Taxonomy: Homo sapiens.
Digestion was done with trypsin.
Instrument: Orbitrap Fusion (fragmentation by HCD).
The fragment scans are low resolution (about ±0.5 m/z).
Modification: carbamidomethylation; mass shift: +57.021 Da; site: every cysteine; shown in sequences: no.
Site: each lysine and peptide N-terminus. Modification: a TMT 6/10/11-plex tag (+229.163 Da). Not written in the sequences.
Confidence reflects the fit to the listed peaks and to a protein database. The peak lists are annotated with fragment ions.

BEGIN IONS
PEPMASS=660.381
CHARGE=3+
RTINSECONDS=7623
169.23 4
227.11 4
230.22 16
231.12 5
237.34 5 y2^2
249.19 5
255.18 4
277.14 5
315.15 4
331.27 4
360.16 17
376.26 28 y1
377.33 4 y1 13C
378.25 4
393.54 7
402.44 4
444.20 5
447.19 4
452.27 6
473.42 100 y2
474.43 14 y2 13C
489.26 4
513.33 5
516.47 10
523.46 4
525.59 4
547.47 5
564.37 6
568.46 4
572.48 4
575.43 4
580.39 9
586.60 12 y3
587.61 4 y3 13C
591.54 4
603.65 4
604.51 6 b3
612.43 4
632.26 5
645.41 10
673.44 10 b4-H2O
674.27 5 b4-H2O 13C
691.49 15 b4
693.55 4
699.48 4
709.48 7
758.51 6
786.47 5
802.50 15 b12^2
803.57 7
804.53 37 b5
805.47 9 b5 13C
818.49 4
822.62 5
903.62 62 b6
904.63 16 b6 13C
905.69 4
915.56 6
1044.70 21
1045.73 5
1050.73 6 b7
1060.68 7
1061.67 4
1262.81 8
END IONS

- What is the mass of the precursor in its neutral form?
  1978.121 Da = 3 × (m/z − 1.00728).

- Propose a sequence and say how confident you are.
  #1 CVDSLVFETLIPK (prob. 99%)

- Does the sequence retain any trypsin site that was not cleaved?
  None present.

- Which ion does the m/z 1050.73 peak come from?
  m/z 1050.73 is due to b7, that is, the first 7 residues (CVDSLVF), charge 1+.

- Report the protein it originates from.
  Neuron navigator 1 (NAV1, Q8NEY1), residues 1526 to 1538.

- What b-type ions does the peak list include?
  b3, b4, b5, b6, b7 and b12.